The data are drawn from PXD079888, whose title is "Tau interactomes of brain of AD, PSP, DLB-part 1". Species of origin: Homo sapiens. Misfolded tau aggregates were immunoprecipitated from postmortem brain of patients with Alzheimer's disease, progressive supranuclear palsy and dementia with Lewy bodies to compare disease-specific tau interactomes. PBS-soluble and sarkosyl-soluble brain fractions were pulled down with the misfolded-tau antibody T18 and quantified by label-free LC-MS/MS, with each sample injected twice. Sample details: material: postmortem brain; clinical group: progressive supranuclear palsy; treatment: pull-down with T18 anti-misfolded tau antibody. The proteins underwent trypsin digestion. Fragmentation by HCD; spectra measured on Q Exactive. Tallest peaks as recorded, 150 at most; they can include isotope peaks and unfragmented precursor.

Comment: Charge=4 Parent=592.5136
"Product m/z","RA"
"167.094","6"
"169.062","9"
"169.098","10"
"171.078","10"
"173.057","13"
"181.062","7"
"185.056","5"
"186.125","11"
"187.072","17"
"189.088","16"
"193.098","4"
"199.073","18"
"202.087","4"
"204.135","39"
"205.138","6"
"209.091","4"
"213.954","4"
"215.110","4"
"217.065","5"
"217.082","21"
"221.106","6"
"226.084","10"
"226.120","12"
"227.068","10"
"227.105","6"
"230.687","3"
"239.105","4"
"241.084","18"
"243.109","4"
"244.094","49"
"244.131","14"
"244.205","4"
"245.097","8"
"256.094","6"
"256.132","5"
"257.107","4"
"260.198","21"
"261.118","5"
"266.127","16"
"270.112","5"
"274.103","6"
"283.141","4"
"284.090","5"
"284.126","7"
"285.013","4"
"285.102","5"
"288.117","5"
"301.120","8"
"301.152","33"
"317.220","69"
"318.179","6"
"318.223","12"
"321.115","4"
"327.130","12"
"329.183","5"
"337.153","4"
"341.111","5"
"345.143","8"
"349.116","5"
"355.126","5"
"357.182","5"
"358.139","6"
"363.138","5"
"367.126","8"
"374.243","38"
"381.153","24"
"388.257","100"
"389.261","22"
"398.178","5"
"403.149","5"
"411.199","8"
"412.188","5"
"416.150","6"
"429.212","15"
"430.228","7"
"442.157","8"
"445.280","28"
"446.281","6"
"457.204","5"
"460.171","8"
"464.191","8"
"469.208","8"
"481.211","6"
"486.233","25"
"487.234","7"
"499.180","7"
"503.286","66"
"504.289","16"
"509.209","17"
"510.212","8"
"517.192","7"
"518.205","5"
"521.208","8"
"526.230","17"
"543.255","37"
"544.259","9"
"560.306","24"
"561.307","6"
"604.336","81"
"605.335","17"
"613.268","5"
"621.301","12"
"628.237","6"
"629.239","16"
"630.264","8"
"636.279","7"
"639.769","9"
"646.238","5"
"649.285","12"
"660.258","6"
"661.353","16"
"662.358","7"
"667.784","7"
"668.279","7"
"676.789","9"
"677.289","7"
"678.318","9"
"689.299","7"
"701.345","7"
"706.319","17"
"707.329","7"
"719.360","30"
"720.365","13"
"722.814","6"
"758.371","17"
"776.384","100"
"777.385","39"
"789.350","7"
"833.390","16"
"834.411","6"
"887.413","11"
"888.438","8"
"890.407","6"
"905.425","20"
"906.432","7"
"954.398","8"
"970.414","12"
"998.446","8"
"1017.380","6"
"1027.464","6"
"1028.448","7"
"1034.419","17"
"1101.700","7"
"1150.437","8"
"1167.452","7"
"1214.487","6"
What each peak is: 260.198: y2, 317.220: y3, 388.257: y4, 503.286: y5, 604.336: y6, 719.360: y7, 776.384: y8, 905.425: y9, 186.125: b1, 301.152: b2, 429.212: b3, 215.110: b3²⁺, 486.233: b4, 543.255: b5, 706.319: b6, 954.398: b8, 667.784: b11²⁺, 701.345: y7-H2O, 758.371: y8-H2O, 887.413: y9-H2O, 283.141: b2-H2O, 284.126: b2-NH3, 411.199: b3-H2O, 412.188: b3-NH3, 469.208: b4-NH3, 526.230: b5-NH3, 689.299: b6-NH3, 789.350: b7-H2O, 890.407: b8-CH4SO, 1027.464: b9-CH4SO, 169.062: int(EG-H2O), 173.057: int(GD), 187.072: int(EG), 189.088: int(DT-CO), 199.073: int(DT-H2O), 217.082: int(DT), 243.109: int(QGG), 244.094: int(DQ), 256.094: int(GDT-H2O), 257.107: int(M[Oxidation]H-CO), 266.127: int(HQ), 274.103: int(GDT), 285.102: int(M[Oxidation]H), 345.143: int(TDAG), 358.139: int(DQGG), 381.153: int(HQD), 403.149: int(EGDT), 509.209: int(HQDQ), 245.097: int(DQ) M+1, 318.223: y3 M+1, 389.261: y4 M+1, 487.234: b4 M+1, 504.289: y5 M+1, 510.212: int(HQDQ) M+1, 544.259: b5 M+1, 605.335: y6 M+1, 707.329: b6 M+1, 720.365: y7 M+1, 777.385: y8 M+1, 906.432: y9 M+1
Hits:
1. [Carbamidomethyl]-KDQGGYTM[Oxidation]HQDQEGDTDAGLK [85%]
Molecular formula: C95H147N29O40S | Intensity explained: 62% | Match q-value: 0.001